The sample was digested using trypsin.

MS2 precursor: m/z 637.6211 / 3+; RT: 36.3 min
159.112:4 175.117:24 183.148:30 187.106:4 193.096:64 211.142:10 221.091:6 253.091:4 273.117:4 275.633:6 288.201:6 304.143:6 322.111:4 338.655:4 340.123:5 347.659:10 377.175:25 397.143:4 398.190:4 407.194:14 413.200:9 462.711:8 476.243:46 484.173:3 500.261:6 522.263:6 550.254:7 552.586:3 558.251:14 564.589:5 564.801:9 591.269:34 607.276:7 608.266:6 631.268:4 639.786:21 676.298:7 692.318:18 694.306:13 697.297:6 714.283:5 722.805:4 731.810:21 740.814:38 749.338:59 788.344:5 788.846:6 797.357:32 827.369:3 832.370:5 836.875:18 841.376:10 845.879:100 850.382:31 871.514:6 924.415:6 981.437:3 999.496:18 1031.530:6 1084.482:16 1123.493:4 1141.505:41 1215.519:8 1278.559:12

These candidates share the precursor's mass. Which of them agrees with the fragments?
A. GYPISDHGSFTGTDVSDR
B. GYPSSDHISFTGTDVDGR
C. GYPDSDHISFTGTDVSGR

A: GYPISDHGSFTGTDVSDR. Totals of matched b and y ions: 17 for A, 4 for B and 4 for C.

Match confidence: very high
Fragment annotation:
m/z 845.879: y16++
m/z 193.096: a2
m/z 749.338: y7
m/z 476.243: y4
m/z 1141.505: y11
m/z 740.814: y14++
m/z 591.269: y5
m/z 797.357: y15++
m/z 850.382: y8
m/z 183.148: internal-PI-CO
m/z 377.175: y3
m/z 175.117: y1
m/z 639.786: y12++
m/z 731.810: y14-H2O++
m/z 692.318: y6
m/z 836.875: y16-H2O++
m/z 1084.482: y10
m/z 1278.559: y12
m/z 211.142: internal-PI
m/z 413.200: internal-PISD
m/z 550.254: internal-PISDH
m/z 607.276: internal-PISDHG
m/z 788.846: y15-NH3++
m/z 221.091: b2
m/z 697.297: y13++
m/z 788.344: y15-H2O++
m/z 340.123: internal-SDH
m/z 832.370: y8-H2O
m/z 397.143: internal-SDHG
m/z 187.106: internal-VS
m/z 159.112: internal-VS-CO
m/z 253.091: internal-DH
m/z 631.268: y12-NH3++
m/z 273.117: y2-NH3
m/z 322.111: internal-SDH-H2O
m/z 1123.493: y11-H2O
m/z 827.369: b8